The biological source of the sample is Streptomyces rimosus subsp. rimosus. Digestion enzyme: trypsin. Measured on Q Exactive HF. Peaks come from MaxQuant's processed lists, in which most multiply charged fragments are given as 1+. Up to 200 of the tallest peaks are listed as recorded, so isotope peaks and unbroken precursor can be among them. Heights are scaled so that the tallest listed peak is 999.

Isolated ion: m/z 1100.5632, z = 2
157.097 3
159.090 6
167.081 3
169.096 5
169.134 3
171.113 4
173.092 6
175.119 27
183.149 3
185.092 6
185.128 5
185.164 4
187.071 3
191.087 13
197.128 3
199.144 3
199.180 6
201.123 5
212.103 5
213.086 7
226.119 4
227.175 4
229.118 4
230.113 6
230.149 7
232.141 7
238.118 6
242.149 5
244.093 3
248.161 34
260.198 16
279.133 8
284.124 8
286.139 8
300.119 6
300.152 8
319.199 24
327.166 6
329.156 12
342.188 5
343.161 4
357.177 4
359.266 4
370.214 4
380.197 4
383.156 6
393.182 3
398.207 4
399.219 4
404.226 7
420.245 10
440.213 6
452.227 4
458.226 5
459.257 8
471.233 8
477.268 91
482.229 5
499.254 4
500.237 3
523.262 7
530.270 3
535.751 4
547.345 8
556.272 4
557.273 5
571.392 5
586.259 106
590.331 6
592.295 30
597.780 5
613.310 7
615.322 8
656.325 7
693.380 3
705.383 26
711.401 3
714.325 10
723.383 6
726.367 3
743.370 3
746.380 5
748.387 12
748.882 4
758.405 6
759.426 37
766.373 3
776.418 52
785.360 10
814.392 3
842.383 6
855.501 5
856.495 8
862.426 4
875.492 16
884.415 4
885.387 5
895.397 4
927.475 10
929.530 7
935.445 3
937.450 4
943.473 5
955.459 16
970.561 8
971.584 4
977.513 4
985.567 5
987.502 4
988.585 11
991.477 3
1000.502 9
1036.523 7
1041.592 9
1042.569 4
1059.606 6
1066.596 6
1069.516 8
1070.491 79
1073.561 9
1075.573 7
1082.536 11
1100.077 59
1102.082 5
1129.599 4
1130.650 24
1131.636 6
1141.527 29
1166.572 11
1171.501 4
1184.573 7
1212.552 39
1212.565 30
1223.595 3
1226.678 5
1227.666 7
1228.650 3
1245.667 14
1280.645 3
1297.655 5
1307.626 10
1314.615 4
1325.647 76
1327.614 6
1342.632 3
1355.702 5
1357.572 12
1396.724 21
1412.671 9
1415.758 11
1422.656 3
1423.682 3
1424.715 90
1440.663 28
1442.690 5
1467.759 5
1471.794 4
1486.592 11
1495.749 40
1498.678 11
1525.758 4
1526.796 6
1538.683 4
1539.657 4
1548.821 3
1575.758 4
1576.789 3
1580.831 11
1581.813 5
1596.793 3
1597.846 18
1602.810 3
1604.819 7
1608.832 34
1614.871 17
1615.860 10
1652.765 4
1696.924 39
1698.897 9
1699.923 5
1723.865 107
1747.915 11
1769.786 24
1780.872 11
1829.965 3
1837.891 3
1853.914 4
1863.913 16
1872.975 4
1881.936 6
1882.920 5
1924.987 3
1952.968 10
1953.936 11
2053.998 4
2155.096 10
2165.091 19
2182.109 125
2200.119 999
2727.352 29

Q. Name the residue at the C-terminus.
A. That is lysine (K).

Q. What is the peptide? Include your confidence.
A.
* GRDAADQAGLDAALVALDGTATK 99%

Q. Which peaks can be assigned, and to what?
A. 171.113 [int. GL] | 173.092 [int. TA] | 185.128 [int. AL] | 187.071 [int. DA] | 201.123 [int. LD-CO] | 212.103 [int. GTA-H2O] | 229.118 [int. LD] | 230.113 [int. GTA] | 230.149 [y2-H2O] | 242.149 [int. AGL] | 244.093 [int. DQ] | 248.161 [y2] | 286.139 [int. GLD] | 319.199 [y3] | 329.156 [b3] | 357.177 [int. AGLD] | 420.245 [y4] | 459.257 [y5-H2O] | 471.233 [b5] | 477.268 [y5] | 535.751 [b11++] | 586.259 [b6] | 592.295 [y6] | 597.780 [b13-H2O++] | 705.383 [y7] | 714.325 [b7] | 748.387 [b16++] | 748.882 [b16++ isotope] | 758.405 [y8-H2O] | 776.418 [y8] | 785.360 [b8] | 842.383 [b9] | 862.426 [b18++] | 875.492 [y9] | 927.475 [y20-H2O++] | 937.450 [b10-H2O] | 955.459 [b10] | 970.561 [y10-H2O] | 1041.592 [y11-H2O] | 1042.569 [y11-NH3] | 1059.606 [y11] | 1070.491 [b11] | 1130.650 [y12] | 1141.527 [b12] | 1184.573 [a13] | 1212.565 [b13] | 1227.666 [y13-H2O] | 1228.650 [y13-NH3] | 1245.667 [y13] | 1297.655 [a14] | 1307.626 [b14-H2O] | 1325.647 [b14] | 1396.724 [a15] | 1415.758 [y15] | 1424.715 [b15] | 1467.759 [a16] | 1495.749 [b16] | 1597.846 [y17-NH3] | 1608.832 [b17] | 1614.871 [y17] | 1723.865 [b18] | 1780.872 [b19] | 1863.913 [b20-H2O] | 1881.936 [b20] | 1924.987 [a21] | 1952.968 [b21] | 2053.998 [b22] | 2200.119 [p]

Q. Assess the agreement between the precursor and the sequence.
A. That is an error of -0.6 ppm, since the calculated m/z is 1100.5638.